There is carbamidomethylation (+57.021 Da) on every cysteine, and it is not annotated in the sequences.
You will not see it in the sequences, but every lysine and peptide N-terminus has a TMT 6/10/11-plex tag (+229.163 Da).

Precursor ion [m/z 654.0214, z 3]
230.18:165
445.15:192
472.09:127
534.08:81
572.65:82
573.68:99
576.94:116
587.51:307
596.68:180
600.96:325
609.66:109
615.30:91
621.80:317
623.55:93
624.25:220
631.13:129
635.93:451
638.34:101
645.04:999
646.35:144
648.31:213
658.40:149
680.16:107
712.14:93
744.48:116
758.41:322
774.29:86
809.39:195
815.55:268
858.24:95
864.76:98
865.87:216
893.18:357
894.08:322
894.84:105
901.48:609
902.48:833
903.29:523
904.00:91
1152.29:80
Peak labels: {"y4": 445.15, "y6": 645.04, "y9²⁺": 623.55, "y10²⁺": 680.16, "y12²⁺": 809.39, "b2": 472.09, "b7²⁺": 658.40, "b9²⁺": 758.41, "b10²⁺": 815.55, "b11²⁺": 864.76, "b12²⁺": 893.18, "b6²⁺ or b3": 600.96}
Top hit: IEENQKDAENVGR - near certain
Mods: only the fixed ones
Chemical formula: C76[13C]8H140N22[15N]2O29
Theoretical neutral mass: 1959.0427 Da
Intensity explained: 35%
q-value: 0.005
Residues the ladder does not order: Q5-D7, A8-E9

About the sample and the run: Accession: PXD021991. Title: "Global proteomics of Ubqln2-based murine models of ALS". Species in the dataset: Homo sapiens and Mus musculus. The study asks how loss or mutation of the proteasome shuttle UBQLN2, linked to familial ALS/FTD, changes the proteome of mouse neural tissue. This dataset is one TMT10-plex of hippocampus from Ubqln2 knockout and wild-type littermate male mice. It was split into 12 high-pH reversed-phase fractions, each analysed by SPS-MS3. Digestion was done with trypsin. Fragmentation = CID. MS2 resolution: low (0.5 m/z tolerance).